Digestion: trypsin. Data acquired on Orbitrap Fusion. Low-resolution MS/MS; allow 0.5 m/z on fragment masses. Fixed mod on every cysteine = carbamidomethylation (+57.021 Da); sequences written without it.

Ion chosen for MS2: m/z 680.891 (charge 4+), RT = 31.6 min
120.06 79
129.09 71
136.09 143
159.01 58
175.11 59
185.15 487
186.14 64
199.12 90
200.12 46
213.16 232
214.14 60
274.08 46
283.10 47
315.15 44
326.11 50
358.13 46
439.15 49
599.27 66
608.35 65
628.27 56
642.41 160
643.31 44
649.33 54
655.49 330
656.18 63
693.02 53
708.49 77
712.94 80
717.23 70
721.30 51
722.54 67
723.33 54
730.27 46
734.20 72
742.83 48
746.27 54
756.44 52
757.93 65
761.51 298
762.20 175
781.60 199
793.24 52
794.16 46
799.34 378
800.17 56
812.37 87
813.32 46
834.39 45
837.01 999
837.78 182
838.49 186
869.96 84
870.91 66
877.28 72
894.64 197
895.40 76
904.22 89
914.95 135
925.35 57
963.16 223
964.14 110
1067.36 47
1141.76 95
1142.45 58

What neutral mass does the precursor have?
2719.535 Da, which is the difference m/z − 1.00728 multiplied by 4.

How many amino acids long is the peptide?
24 residues in total.

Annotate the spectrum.
- 175.11: y1+
- 655.49: y12++
- 712.94: y13++
- 781.60: y14++
- 894.64: y16++
- 963.16: y17++
- 642.41: y17+++
- 761.51: y20+++
- 799.34: y21+++
- 837.01: y22+++
- 869.96: y23+++
- 213.16: b2+
- 326.11: b3+
- 762.20: b13-H2O++
- 185.15: a2+
- 1141.76: y20++ or b10-H2O+

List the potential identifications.
LVIIDEIHLLHDERGPVLEALVAR
Est. probability: 98%
Lower-ranked matches: none close